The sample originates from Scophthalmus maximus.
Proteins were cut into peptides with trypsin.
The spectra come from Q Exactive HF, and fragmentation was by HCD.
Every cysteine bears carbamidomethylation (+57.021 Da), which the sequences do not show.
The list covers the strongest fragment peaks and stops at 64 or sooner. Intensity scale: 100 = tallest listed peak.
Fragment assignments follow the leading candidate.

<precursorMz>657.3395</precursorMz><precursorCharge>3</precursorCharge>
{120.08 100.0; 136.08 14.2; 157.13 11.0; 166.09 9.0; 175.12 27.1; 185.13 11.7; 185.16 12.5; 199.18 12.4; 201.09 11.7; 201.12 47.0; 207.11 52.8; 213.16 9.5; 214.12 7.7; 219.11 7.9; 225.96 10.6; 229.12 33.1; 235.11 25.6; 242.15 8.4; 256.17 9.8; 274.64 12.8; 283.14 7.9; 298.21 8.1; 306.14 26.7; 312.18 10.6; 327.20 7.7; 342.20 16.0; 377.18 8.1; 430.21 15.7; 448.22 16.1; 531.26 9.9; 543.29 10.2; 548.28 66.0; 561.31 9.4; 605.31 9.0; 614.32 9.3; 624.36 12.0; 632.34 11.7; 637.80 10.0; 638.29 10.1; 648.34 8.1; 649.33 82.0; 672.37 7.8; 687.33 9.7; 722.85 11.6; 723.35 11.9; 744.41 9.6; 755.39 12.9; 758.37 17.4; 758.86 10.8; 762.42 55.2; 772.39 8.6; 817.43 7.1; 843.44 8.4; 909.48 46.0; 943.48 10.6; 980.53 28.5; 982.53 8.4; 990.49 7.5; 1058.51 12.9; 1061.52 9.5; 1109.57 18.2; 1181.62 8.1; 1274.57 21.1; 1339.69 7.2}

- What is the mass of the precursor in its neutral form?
  M = (m/z − 1.00728) × 3 = 1968.997 Da.

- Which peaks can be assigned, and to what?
  120.08 [F immonium] | 649.33 [y5] | 548.28 [y4] | 762.42 [y6] | 207.11 [a2] | 909.48 [y7] | 980.53 [y8] | 175.12 [y1] | 306.14 [b3] | 235.11 [b2] | 1109.57 [y9] | 448.22 [b5] | 430.21 [b5-H2O] | 274.64 [y4(2+)] | 201.09 [AE internal] | 632.34 [b7] | 185.13 [AL internal] | 157.13 [AL-CO internal] | 543.29 [b6-H2O] | 531.26 [y4-NH3] | 256.17 [AAL internal] | 744.41 [y6-H2O] | 1061.52 [b12] | 561.31 [b6] | 614.32 [b7-H2O] | 772.39 [b9-H2O] | 843.44 [b10-H2O] | 242.15 [LAG internal] | 377.18 [b4] | 219.11 [FA internal] | 327.20 [AAAL internal] | 214.12 [AAA internal] | 990.49 [b11]

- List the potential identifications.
  SFAAALAGTAEAFLTPFER (firm)